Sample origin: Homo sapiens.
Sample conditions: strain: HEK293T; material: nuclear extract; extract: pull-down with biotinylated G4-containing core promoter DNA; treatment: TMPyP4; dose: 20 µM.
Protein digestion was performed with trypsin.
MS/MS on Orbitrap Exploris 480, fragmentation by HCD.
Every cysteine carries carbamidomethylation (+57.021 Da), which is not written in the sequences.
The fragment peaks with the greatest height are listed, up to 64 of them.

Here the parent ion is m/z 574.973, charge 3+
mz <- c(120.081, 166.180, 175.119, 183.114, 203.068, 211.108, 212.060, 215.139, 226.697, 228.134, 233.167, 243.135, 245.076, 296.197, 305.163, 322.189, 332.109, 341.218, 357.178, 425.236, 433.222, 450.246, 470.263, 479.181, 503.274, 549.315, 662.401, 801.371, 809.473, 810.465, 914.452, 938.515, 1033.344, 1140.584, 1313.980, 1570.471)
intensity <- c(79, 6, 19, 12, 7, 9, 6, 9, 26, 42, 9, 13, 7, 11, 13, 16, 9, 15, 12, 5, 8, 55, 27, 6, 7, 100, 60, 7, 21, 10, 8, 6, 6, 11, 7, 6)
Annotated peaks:
immonium F	120.081
y1	175.119
int. SD	203.068
b2-NH3	211.108
int. IE-CO	215.139
b2	228.134
int. IE	243.135
int. DE	245.076
y2-NH3	305.163
y2	322.189
int. SDE	332.109
b3	341.218
int. NIE	357.178
y3-NH3	433.222
y3	450.246
b4	470.263
int. SDEF	479.181
y4	549.315
y5	662.401
y6	809.473
b8	914.452
y7	938.515
y9	1140.584
Top hit: LNIEISDEFLVQFR (prob. 0.99)
Modifications: none
Explained intensity: 82%
Cleavages seen: 11 of 13
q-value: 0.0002
Source protein: Unconventional myosin-Ib (MYO1B, O43795)
Protein positions: 1089-1102
Precursor neutral mass: 1721.897 Da
Residues whose order the peaks leave open: L1-N2, S6-D7